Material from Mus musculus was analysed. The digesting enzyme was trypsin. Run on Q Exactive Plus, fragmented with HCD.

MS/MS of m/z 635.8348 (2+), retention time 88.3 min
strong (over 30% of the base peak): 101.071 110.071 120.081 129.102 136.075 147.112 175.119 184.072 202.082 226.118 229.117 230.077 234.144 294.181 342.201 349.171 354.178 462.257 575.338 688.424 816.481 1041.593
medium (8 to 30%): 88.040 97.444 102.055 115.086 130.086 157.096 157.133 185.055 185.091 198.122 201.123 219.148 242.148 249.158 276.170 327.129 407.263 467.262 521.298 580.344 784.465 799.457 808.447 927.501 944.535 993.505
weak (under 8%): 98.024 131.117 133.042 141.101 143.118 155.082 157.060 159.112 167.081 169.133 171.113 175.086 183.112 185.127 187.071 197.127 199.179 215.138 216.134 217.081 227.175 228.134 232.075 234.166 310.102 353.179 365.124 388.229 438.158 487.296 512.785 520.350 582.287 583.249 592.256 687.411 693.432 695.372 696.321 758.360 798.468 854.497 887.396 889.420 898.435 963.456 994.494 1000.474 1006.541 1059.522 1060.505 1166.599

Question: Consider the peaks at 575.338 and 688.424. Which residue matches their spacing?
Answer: Difference 113.086, in line with leucine or isoleucine (L/I) (residue mass 113.084).

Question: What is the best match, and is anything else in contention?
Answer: NDPQQLLLDSK (0.99)

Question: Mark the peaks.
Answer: y1 = 147.11; y2 = 234.14; y3 = 349.17; y4 = 462.26; y5 = 575.34; y6 = 688.42; y7 = 816.48; y8 = 944.54; y9 = 1041.59; y9(2+) = 521.30; b2 = 230.08; b3 = 327.13; b5 = 583.25; b6 = 696.32; y1-H2O = 129.10; y1-NH3 = 130.09; y2-H2O = 216.13; y7-H2O = 798.47; y7-NH3 = 799.46; y8-NH3 = 927.50; y9-NH3(2+) = 512.79; b3-NH3 = 310.10; b4-NH3 = 438.16; a2 = 202.08; LLD internal = 342.20; PQQ internal = 354.18; PQQL internal = 467.26; PQQLL internal = 580.34; PQQLLL internal = 693.43; D immonium = 88.04; Q immonium = 101.07

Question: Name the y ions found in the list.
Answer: y1, y2, y3, y4, y5, y6, y7, y8 and y9.

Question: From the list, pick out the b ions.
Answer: b2, b3, b5 and b6.

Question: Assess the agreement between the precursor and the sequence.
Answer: Using the theoretical m/z of 635.8355, one obtains an error of -1.1 ppm.